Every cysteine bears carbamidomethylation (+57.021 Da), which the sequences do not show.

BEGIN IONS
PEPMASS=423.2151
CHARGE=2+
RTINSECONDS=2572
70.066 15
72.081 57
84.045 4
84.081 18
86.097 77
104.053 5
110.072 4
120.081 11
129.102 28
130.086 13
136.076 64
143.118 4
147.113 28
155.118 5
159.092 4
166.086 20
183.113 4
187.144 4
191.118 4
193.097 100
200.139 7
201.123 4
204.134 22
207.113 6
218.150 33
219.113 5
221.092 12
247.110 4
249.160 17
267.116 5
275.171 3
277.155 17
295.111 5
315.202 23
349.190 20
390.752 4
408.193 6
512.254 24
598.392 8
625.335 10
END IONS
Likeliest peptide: GYIYMAK
Confidence in the match: very strong
Modified residues: none | Precursor error: +0.4 ppm | Share of listed intensity explained: 70% | Precursor neutral mass: 844.416 Da
Ions assigned: 147.11 is y1, 218.15 is y2, 349.19 is y3, 512.25 is y4, 625.34 is y5, 221.09 is b2, 129.10 is y1-H2O, 130.09 is y1-NH3, 200.14 is y2-H2O, 201.12 is y2-NH3, 193.10 is a2, 249.16 is internal YI-CO, 267.12 is internal YM-CO, 277.16 is internal YI, 295.11 is internal YM, 408.19 is internal IYM, 84.08 is imm K-NH3, 86.10 is imm L/I, 104.05 is imm M, 136.08 is imm Y

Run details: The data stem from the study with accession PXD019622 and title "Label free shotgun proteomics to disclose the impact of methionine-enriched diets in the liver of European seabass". Derived from Dicentrarchus labrax. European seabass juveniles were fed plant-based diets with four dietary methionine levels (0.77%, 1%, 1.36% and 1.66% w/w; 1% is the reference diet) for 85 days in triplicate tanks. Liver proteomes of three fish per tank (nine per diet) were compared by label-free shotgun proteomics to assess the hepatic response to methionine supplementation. Enzyme used for proteolysis: trypsin. MS used: Q Exactive.